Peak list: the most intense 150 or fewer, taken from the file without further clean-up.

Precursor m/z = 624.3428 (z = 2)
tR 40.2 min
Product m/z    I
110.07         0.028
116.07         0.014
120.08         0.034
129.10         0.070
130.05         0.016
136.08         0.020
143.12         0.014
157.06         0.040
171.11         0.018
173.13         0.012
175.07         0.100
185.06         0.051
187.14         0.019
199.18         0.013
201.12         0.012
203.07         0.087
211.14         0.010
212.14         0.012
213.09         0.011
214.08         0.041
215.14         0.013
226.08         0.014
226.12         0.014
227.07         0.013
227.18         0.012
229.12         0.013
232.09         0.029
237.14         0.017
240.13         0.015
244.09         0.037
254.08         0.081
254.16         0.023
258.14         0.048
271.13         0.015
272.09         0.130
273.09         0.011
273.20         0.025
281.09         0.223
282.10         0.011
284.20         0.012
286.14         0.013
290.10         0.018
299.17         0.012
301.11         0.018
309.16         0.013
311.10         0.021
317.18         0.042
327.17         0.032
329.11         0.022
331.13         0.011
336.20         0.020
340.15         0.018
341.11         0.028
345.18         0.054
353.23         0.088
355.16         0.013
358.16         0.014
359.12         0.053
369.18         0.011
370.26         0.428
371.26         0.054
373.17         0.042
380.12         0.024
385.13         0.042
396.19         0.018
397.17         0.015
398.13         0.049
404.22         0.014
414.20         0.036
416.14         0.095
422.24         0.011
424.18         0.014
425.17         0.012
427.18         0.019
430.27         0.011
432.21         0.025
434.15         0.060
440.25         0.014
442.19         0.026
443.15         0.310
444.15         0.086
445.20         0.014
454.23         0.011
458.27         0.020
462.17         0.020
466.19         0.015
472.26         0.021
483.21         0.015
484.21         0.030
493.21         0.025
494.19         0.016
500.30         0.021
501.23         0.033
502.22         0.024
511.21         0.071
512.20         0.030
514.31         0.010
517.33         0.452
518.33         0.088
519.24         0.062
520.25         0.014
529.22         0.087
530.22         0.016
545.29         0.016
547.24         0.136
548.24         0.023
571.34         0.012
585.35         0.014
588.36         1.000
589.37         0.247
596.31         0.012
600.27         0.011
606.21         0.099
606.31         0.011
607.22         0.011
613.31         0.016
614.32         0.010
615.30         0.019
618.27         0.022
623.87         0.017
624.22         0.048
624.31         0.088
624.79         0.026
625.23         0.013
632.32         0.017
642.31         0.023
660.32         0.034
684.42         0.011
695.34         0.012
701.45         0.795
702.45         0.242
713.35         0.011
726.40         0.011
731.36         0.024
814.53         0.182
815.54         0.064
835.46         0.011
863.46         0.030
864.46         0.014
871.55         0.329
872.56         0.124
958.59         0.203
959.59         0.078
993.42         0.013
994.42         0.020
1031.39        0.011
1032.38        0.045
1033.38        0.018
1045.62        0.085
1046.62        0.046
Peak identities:
* 273.20 = y2
* 370.26 = y3
* 517.33 = y4
* 588.36 = y5
* 701.45 = y6
* 814.53 = y7
* 871.55 = y8
* 958.59 = y9
* 1045.62 = y10
* 203.07 = b2
* 290.10 = b3
* 434.15 = b5
* 547.24 = b6
* 660.32 = b7
* 731.36 = b8
* 353.23 = y3-NH3
* 500.30 = y4-NH3
* 571.34 = y5-NH3
* 684.42 = y6-NH3
* 514.31 = y10-H2O++
* 185.06 = b2-H2O
* 272.09 = b3-H2O
* 359.12 = b4-H2O
* 416.14 = b5-H2O
* 529.22 = b6-H2O
* 642.31 = b7-H2O
* 713.35 = b8-H2O
* 175.07 = a2
* 519.24 = a6
* 632.32 = a7
* 143.12 = GL-CO internal
* 171.11 = GL internal
* 199.18 = LI-CO internal
* 214.08 = SSG-H2O internal
* 227.18 = LI internal
* 232.09 = SSG internal
* 240.13 = SGL-H2O internal
* 254.16 = PR internal
* 258.14 = SGL internal
* 284.20 = GLI internal
* 345.18 = SSGL internal
* 472.26 = AFPR internal
* 120.08 = immonium F
* 273.09 = b3-H2O isotope
* 518.33 = y4 isotope
* 520.25 = a6 isotope
* 530.22 = b6-H2O isotope
* 548.24 = b6 isotope
* 589.37 = y5 isotope
* 702.45 = y6 isotope
* 815.54 = y7 isotope
* 872.56 = y8 isotope
* 959.59 = y9 isotope
* 1046.62 = y10 isotope
Putative IDs:
- DSSSGLIAFPRV-[Amidated] (prob. 99%)
Mods: amidation on the C-terminus
Calculated monoisotopic mass: 1246.6670 Da
Precursor error: +3.3 ppm
Intensity explained: 68%
Bond coverage: 9 of 11
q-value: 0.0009
Measured neutral mass: 1246.671 Da
Order not fixed by the main ion series: D1-S2, R11-V12

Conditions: Species sampled: Diaphorina citri. The analysis was done without digesting the sample with a protease. These spectra were measured on Orbitrap Fusion Lumos.